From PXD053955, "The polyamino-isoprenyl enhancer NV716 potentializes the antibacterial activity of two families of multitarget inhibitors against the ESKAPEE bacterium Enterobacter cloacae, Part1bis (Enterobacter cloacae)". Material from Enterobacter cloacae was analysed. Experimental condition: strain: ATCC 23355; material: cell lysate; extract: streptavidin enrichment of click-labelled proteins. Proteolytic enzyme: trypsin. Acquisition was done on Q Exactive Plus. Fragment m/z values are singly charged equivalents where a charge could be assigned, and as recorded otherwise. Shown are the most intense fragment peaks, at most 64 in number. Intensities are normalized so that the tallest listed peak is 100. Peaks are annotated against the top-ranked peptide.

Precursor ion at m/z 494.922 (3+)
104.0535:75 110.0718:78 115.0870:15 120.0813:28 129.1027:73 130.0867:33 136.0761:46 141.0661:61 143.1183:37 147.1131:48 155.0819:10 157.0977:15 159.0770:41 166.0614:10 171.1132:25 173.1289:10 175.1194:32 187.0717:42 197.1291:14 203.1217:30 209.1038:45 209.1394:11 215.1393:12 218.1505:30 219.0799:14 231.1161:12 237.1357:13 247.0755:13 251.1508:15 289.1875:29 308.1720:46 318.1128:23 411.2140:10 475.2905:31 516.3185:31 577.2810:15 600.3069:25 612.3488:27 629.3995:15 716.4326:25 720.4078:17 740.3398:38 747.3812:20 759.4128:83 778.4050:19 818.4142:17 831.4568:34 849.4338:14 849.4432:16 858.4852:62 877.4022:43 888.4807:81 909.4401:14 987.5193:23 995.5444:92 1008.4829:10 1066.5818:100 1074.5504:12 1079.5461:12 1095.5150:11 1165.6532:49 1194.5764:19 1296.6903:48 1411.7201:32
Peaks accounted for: y1 at 147.1131, y2 at 218.1505, y3 at 289.1875, y5 at 475.2905, y6 at 612.3488, y7 at 759.4128, y8 at 858.4852, y9 at 995.5444, y10 at 1066.5818, y11 at 1165.6532, y12 at 1296.6903, y13 at 1411.7201, b2 at 187.0717, b3 at 318.1128, b9 at 1008.4829, b10 at 1095.5150, b11 at 1194.5764, y1-H2O at 129.1027, y1-NH3 at 130.0867, a2 at 159.0770, internal VA-CO at 143.1183, internal VA at 171.1132, internal MV-CO at 203.1217, internal AH at 209.1038, internal HV-CO at 209.1394, internal DM-CO at 219.0799, internal MV at 231.1161, internal HV at 237.1357, internal DM at 247.0755, internal VAH at 308.1720, immonium M at 104.0535, immonium H at 110.0718, immonium F at 120.0813
ID: ADMVAHVFHSVAAK
P(correct): 99%
Modifications: none
Theoretical neutral mass: 1481.7449 Da
Bonds covered: 13 of 13
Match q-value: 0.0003
Precursor neutral mass: 1481.744 Da